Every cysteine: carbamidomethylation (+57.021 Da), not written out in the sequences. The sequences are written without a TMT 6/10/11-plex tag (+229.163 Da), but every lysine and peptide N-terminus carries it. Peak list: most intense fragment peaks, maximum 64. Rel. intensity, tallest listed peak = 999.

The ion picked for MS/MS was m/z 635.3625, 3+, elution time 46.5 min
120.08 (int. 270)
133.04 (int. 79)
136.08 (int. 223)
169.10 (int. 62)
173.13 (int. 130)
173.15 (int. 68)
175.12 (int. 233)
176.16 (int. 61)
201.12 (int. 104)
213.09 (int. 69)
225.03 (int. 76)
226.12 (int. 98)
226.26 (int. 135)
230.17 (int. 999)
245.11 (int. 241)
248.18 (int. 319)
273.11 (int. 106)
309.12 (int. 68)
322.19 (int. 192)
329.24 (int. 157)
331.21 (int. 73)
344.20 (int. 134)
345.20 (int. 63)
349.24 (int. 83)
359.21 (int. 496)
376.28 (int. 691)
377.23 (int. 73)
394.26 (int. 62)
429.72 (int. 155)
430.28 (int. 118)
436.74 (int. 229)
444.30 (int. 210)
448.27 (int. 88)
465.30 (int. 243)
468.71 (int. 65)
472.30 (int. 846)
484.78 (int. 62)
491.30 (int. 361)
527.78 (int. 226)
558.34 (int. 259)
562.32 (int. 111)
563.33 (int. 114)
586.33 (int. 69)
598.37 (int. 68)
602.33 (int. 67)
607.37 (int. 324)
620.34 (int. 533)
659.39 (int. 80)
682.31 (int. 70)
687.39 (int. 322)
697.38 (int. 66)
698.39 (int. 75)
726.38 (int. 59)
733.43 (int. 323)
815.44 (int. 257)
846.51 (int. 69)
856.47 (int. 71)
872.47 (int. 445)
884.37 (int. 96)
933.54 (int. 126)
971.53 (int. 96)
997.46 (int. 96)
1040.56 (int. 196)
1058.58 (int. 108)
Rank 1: VTQEQGVSLLEDK
Probability correct: 99%
Competing matches: none close
PTMs: only the fixed ones
Formula: C77[13C]8H144N18[15N]2O28
Calculated monoisotopic mass: 1903.0668 Da
Intensity explained: 43%
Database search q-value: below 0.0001
Stretches of unproven order: none
Interpreted peaks: 230.17 is cleaved tag, 376.28 is y1, 620.34 is y3, 872.47 is b6, 491.30 is y2, 733.43 is y4, 687.39 is b4, 558.34 is b3, 815.44 is b5, 1040.56 is b8-H2O, 329.24 is b1, 933.54 is y6, 430.28 is b2, 1058.58 is b8, 971.53 is b7, 659.39 is a4, 846.51 is y5, 602.33 is y3-H2O

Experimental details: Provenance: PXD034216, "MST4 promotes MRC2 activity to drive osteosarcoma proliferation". The sample under study is from Homo sapiens. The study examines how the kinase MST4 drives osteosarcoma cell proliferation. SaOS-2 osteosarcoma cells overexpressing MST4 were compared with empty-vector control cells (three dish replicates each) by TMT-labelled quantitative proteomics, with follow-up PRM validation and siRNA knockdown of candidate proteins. Conditions of this sample: strain: SaOS-2; material: osteosarcoma cells; tmt mix: MST4 overexpression and empty vector control, three replicates each. Digestion: trypsin. Acquisition details: instrument Orbitrap Fusion, fragmentation HCD.